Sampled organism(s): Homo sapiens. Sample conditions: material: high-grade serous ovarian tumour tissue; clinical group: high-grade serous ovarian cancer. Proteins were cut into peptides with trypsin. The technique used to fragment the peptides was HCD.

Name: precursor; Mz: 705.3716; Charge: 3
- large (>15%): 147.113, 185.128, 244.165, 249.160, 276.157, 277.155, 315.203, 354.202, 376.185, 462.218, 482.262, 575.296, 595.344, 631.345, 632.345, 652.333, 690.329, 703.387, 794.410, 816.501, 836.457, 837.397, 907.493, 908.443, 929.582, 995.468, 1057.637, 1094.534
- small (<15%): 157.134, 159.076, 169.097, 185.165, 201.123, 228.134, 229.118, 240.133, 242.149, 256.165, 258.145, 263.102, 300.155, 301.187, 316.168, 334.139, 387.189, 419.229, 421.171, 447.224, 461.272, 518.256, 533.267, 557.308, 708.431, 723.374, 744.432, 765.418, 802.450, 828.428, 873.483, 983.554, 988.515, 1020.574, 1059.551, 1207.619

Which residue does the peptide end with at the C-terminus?
Lysine, symbol K.

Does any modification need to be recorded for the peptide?
The answer is no.

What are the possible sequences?
YILDFIAALVSAFDIGEEK
Estimated confidence: 0.99
Could also be: nothing close

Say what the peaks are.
{"147.113": "y1 +K", "276.157": "y2 +E", "462.218": "y4 +GE", "690.329": "y6 +DI", "837.397": "y7 +F", "908.443": "y8 +A", "995.468": "y9 +S", "1094.534": "y10 +V", "1207.619": "y11 +L", "277.155": "b2 +YI", "652.333": "b5 +LDF", "765.418": "b6 +I", "836.457": "b7 +A", "907.493": "b8 +A", "1020.574": "b9 +L", "258.145": "y2-H2O", "387.189": "y3-H2O", "723.374": "y14-NH3^2+", "249.160": "a2", "157.134": "int(IA-CO)", "159.076": "int(SA)", "185.128": "int(IA)", "201.123": "int(LD-CO)", "229.118": "int(LD)", "256.165": "int(IAA)", "263.102": "int(DF)", "300.155": "int(IGE)", "334.139": "int(AFD)", "376.185": "int(LDF)", "421.171": "int(SAFD)", "447.224": "int(DFIA)"}

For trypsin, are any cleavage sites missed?
No.

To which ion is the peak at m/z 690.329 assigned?
mz=690.329; ion=y6; description=the last 6 residues (DIGEEK), charge 1+

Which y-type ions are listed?
y1, y2, y4, y6, y7, y8, y9, y10 and y11.

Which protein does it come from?
Collagen alpha-1(XII) chain (COL12A1, Q99715), residues 158 to 176.